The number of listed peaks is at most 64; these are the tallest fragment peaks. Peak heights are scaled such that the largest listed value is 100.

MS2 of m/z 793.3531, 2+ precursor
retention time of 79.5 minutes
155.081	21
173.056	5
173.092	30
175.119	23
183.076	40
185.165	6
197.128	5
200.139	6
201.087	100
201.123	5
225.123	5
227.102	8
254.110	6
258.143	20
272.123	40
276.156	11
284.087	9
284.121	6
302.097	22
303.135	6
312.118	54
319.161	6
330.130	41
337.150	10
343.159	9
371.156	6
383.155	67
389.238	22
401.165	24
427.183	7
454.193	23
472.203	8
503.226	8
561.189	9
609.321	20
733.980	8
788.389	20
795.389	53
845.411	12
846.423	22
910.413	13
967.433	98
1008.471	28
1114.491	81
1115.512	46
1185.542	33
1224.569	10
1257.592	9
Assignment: EAEAAFGN(+0.98)GEGYLEK (confidence 0.99)
Modifications: deamidation on N8; Formula: C69H100N16O27; Share of listed intensity explained: 73%; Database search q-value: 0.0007
Assigned peaks: {"internal GN(+0.98)": 173.056, "a2": 173.092, "b2-H2O": 183.076, "b2": 201.087, "y2-H2O": 258.143, "internal AEA": 272.123, "y2": 276.156, "internal N(+0.98)GE-H2O": 284.087, "internal N(+0.98)GE": 302.097, "b3-H2O": 312.118, "b3": 330.130, "internal AEAA": 343.159, "b4-H2O": 383.155, "y3": 389.238, "b4": 401.165, "b5-H2O": 454.193, "b5": 472.203, "y5": 609.321, "y7": 795.389, "y8": 910.413, "y9": 967.433, "y10": 1114.491, "y11": 1185.542}

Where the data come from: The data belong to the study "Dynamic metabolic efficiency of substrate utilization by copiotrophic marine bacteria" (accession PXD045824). Organisms in this study: Alteromonas macleodii and Ruegeria pomeroyi DSS-3. Recorded for this sample: strain: DSS-3; material: cells; medium: acetate. Cleavage enzyme: trypsin. Tandem mass spectra were obtained on Orbitrap Fusion.